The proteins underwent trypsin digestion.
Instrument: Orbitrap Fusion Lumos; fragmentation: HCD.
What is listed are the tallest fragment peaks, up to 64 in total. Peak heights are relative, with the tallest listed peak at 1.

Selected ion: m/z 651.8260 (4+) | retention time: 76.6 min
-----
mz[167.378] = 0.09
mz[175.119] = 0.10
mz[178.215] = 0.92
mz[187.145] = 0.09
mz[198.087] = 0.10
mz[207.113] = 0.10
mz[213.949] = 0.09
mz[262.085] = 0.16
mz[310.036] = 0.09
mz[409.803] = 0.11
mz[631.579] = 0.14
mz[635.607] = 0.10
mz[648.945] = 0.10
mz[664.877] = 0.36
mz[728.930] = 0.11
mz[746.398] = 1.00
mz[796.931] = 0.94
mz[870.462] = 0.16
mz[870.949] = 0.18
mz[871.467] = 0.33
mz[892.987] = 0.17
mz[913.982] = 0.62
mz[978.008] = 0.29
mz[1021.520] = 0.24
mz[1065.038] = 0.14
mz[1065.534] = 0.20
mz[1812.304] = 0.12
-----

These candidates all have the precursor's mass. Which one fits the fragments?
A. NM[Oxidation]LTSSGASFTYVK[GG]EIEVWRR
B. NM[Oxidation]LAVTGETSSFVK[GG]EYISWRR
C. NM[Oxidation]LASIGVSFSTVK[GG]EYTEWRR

NM[Oxidation]LTSSGASFTYVK[GG]EIEVWRR, choice A.

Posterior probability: 0.99
Fragment matches: [(175.119, "y1"), (664.877, "y9^2"), (746.398, "y10^2"), (796.931, "y11^2"), (870.462, "y12^2"), (913.982, "y13^2"), (978.008, "y15^2"), (1021.520, "y16^2"), (1065.038, "y17^2"), (262.085, "b2"), (198.087, "b2-CH4SO"), (1065.534, "y17^2 M+1")]